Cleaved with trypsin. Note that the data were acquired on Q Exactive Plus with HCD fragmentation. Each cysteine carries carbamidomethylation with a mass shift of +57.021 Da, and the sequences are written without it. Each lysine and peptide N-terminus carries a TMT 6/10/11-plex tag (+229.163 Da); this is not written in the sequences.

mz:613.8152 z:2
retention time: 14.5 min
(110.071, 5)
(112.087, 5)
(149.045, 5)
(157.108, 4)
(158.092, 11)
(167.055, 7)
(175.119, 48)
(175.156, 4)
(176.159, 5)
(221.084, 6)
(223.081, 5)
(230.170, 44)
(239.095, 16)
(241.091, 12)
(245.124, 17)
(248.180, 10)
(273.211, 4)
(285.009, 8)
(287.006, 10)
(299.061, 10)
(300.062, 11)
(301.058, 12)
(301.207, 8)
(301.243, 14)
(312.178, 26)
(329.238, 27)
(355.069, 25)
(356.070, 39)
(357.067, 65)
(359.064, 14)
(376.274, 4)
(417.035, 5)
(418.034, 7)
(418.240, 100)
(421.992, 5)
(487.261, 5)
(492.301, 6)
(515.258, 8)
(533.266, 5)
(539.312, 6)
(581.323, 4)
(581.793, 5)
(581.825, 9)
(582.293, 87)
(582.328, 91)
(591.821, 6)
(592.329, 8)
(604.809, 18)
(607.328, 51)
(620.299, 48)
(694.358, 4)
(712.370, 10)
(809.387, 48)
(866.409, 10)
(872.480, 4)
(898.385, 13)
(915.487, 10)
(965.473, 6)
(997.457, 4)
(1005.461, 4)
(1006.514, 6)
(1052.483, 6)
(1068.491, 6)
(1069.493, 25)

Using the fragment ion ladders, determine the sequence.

Precursor record: m/z 613.8152 | charge 2+ | neutral mass 1225.616 Da.

The y-ion series, read from the C-terminus, with a start of 19.018 (water plus a proton):
y1 175.119: +156.101 = R
y? 418.240: +243.121 = possibly R + S (order not shown)
y? 533.266: +115.026 = perhaps D
y? 620.299: +87.033 = S
y? 898.385: +278.086 = possibly D + Y, or M + M(+15.99) (order not shown)
End of the y ladder to MH+: 328.24 = V with the terminal +229.16

b series, read from the N-terminus, starting from a proton (1.007):
b1 329.238: +328.231 = V with the terminal +229.16
b2 492.301: +163.063 = Y
b3 607.328: +115.027 = D
b4 694.358: +87.030 = S
b5 809.387: +115.029 = perhaps D
b6 866.409: +57.022 = G
b7 965.473: +99.064 = V
Gap from the last b ion to MH+ - H2O: 243.14 = possibly R + S (order not shown)

Given the precursor mass, the b ion at 965.473 and the y ion at 175.119 break bonds that are 87.04 apart: S

Combined: VYDS[115.029 Da]GVSR. These steps give only the mass of each gap.

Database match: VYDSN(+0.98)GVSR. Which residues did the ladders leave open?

115.029 Da is N(+0.98), whose residues add up to 115.027.
Peptide mass: 1225.614 Da (calculated).

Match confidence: 99%
Interpreted peaks: 418.240 (y4) | 607.328 (b3) | 809.387 (b5) | 620.299 (y6) | 175.119 (y1) | 230.170 (tag ion) | 329.238 (b1) | 604.809 (parent-H2O²⁺) | 245.124 (y2-NH3) | 301.243 (a1) | 898.385 (y8) | 158.092 (y1-NH3) | 866.409 (b6) | 515.258 (y5-H2O) | 965.473 (b7) | 492.301 (b2) | 112.087 (imm(R-NH3)) | 533.266 (y5) | 157.108 (y1-H2O) | 694.358 (b4)